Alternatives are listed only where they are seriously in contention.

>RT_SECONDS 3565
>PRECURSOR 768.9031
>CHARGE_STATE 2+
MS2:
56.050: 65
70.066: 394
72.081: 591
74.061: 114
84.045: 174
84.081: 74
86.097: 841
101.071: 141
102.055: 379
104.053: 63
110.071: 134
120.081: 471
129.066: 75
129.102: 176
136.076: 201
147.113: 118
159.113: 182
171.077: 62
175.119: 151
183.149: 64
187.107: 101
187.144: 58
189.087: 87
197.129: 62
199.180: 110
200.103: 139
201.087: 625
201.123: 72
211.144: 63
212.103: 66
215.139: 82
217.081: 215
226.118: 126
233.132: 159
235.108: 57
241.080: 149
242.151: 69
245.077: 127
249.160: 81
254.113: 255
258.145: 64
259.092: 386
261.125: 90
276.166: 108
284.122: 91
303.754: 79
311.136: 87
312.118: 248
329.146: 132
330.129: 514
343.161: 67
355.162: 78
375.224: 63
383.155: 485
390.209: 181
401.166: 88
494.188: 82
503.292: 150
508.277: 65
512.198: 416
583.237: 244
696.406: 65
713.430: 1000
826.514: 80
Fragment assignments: 175.119 -> y1 +R, 276.166 -> y2 +T, 390.209 -> y3 +N, 503.292 -> y4 +L, 713.430 -> y6 +PI, 826.514 -> y7 +I, 254.113 -> b3 +(pyro)-QAA, 383.155 -> b4 +E, 512.198 -> b5 +E, 583.237 -> b6 +A, 696.406 -> y6-NH3, 494.188 -> b5-H2O, 84.045 -> a1, 226.118 -> a3, 355.162 -> a4, 311.136 -> int(EAQ-H2O), 312.118 -> int(AEE-H2O), 329.146 -> int(EAQ), 330.129 -> int(AEE), 401.166 -> int(AAEE), 70.066 -> immonium P, 74.061 -> immonium T, 86.097 -> immonium L/I, 101.071 -> immonium Q, 102.055 -> immonium E
Candidate sequences:
1. (pyro)-QAAEEAQIPILNTR - 99%
Monoisotopic mass: 1535.7944 Da; Cleavages seen: 10 of 13; Source protein: HPr kinase/phosphorylase (hprK, A0A3F3H8E9); Location: 102-115; Order not fixed by the main ion series: Q1-A3, P9-I10

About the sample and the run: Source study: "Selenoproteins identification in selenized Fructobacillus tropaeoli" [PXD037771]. The sample derives from Fructobacillus tropaeoli. For digestion, trypsin was used. Acquisition: HCD on Q Exactive HF.